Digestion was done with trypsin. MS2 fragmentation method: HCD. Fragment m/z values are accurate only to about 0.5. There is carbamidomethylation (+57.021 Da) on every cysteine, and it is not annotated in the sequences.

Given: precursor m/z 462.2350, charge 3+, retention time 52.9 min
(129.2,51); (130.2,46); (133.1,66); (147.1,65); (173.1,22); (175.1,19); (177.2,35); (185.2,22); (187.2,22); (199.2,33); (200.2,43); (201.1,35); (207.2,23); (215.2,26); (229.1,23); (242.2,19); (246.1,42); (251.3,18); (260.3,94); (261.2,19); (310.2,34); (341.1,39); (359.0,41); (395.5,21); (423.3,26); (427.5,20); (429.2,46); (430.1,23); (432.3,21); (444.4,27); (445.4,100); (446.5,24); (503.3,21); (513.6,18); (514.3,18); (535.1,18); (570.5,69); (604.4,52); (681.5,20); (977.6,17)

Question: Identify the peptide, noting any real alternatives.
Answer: MNIGDHITAGDIK
Estimated confidence: firm
Not ruled out: -

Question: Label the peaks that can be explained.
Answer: 129.2 -> y1-H2O, 147.1 -> y1, 229.1 -> b2-NH3, 242.2 -> y2-H2O, 246.1 -> b2, 260.3 -> y2, 359.0 -> y7++ or b3, 432.3 -> y4, 503.3 -> y5, 513.6 -> y10++, 570.5 -> y11++, 604.4 -> y6

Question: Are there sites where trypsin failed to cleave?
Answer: No.

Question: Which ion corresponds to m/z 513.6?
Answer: Ion: y10++. m/z: 513.6. Corresponds to the last 10 residues (GDHITAGDIK), charge 2+.